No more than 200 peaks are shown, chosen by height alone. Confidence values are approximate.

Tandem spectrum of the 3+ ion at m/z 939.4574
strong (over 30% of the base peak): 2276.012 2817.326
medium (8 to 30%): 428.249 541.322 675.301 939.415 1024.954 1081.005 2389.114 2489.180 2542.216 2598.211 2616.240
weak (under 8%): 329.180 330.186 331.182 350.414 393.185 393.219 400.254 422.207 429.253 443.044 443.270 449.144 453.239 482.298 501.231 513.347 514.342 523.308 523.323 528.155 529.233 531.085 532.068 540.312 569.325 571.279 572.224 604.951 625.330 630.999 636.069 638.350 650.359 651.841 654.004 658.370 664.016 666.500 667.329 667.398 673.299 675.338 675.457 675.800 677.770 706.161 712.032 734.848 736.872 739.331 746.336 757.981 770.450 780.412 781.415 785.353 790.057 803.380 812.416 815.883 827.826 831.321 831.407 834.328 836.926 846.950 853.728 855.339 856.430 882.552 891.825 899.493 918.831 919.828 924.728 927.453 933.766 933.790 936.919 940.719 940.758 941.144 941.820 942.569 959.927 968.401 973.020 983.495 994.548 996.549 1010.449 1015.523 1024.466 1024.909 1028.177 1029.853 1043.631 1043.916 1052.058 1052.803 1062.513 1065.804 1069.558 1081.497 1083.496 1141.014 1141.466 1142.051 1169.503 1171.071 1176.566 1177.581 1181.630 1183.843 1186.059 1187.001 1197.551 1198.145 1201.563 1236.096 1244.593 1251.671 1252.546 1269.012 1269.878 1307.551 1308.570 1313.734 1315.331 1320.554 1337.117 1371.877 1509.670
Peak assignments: 393.185 is y3 +MSR; 1252.546 is y10; 675.301 is y11 2+ +P; 746.336 is y13 2+ +AA; 959.927 is y17 2+; 1024.466 is y18 2+ +E; 1081.005 is y19 2+ +L; 2276.012 is y20 +D; 2389.114 is y21 +L; 1244.593 is y22 2+ +V; 2616.240 is y23 +Q; 329.180 is b3 +SLQ; 428.249 is b4 +V; 1186.059 is y21-H2O 2+; 1236.096 is y22-NH3 2+; 2598.211 is y23-H2O; 523.323 is b5-H2O; 638.350 is b6-H2O; 400.254 is a4; 933.790 is precursor-NH3 3+; 429.253 is b4 isotope; 675.800 is y11 2+ isotope
Peptide call: SLQVLDLEDAQLAAPQDSTYQHMSR
Certainty: highly likely, 90%
PTMs: none | Bond coverage: 11 of 24 | Taxon: Chlamydomonas reinhardtii | Precursor neutral mass: 2815.350 Da

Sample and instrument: Enzymatic digestion was performed using trypsin. Run on Q Exactive.